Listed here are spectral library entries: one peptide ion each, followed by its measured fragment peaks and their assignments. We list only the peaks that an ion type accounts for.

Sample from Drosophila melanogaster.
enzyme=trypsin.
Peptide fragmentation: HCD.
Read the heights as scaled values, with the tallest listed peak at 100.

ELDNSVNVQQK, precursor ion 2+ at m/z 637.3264
• (102.06,6) a1
• (129.10,100) y1-H2O
• (130.09,30) y1-NH3
• (147.11,86) y1
• (215.14,77) a2
• (225.12,28) b2-H2O
• (243.13,9) b2
• (258.15,22) y2-NH3
• (275.17,10) y2
• (317.11,8) internal-DNS
• (340.15,6) b3-H2O
• (385.22,21) y3-H2O
• (386.20,20) y3-NH3
• (403.23,14) y3
• (454.19,8) b4-H2O
• (502.30,28) y4
• (541.23,14) b5-H2O
• (599.32,8) y5-NH3
• (616.34,69) y5
• (715.41,32) y6
• (802.44,25) y7
• (853.40,8) b8-H2O
• (916.48,22) y8
• (1014.49,12) y9-NH3
• (1031.52,28) y9
Chance of being right: 99%